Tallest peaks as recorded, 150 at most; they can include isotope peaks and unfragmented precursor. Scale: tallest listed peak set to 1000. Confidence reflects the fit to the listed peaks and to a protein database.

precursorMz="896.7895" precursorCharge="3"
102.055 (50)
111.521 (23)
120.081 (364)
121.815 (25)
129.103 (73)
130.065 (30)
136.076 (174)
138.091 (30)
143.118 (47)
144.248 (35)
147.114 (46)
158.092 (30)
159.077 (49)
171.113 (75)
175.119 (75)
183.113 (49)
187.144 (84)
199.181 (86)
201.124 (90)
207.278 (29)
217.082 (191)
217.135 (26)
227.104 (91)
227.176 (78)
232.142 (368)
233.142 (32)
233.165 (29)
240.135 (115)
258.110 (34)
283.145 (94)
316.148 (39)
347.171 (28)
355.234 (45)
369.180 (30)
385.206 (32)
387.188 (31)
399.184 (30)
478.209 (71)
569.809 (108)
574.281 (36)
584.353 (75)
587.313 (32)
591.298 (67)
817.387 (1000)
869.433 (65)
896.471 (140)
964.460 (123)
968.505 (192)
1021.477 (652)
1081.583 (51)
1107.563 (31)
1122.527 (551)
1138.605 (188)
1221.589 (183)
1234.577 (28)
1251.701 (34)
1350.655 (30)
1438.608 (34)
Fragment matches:
mz,ion
175.119,y1 +R
232.142,y2 +G
347.171,y3 +D
478.209,y4 +M
591.298,y5 +I
817.387,y7 +PE
964.460,y8 +F
1021.477,y9 +G
1122.527,y10 +T
1221.589,y11 +V
1350.655,y12 +E
227.176,b2 +LL
355.234,b3 +Q
869.433,b8
968.505,b9 +V
1081.583,b10 +I
1138.605,b11 +G
1251.701,b12 +I
158.092,y1-NH3
199.181,a2
143.118,internal-IG-CO
159.077,internal-TG
171.113,internal-IG
183.113,internal-IS-H2O
201.124,internal-IS
217.082,internal-SE
227.104,internal-PE
258.110,internal-QE
316.148,internal-SEV
385.206,internal-DVIG
387.188,internal-GISE
102.055,imm(E)
120.081,imm(F)
233.142,y2 13C
Candidate: LLQENGVDVIGISEVTGFPEIMDGR 99%
Modifications: none | Elemental formula: C117H190N30O40S | Monoisotopic mass: 2687.3476 Da | Mass error: -0.4 ppm | Intensity explained: 79% | Backbone bonds with an ion: 18 of 24 | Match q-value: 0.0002 | Species: Bacillus subtilis | Measured neutral mass: 2687.347 Da | Residues the ladder does not order: E4-D8, P19-E20

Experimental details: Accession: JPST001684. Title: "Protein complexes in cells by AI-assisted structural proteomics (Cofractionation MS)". Sample species: Bacillus subtilis subsp. subtilis str. 168. Experimental condition: strain: 168. Digestion protease: trypsin. Measurements were performed with Q Exactive as the instrument.